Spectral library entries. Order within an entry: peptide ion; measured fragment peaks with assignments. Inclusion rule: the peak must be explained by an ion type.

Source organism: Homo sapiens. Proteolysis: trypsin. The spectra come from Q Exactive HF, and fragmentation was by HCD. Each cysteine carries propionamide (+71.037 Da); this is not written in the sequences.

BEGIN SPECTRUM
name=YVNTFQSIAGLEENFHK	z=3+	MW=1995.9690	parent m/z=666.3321
Ion m/z,Int.,Annotation
1244.622,305,y11
1157.599,74,y10
1044.508,743,y9
973.466,633,y8
955.455,83,y8-H2O
916.435,162,y7
822.378,67,b7-H2O
803.369,287,y6
785.356,133,y6-H2O
753.346,77,b6
678.338,71,y12-NH3++
674.325,175,y5
545.280,78,y4
284.169,171,y2
263.138,246,b2
235.143,999,a2
216.097,210,internal NT
201.122,207,internal SI
198.086,131,internal NT-H2O
173.128,430,internal SI-CO
171.112,152,internal GL
147.112,295,y1
143.117,255,internal GL-CO
END SPECTRUM
Est. probability: 99%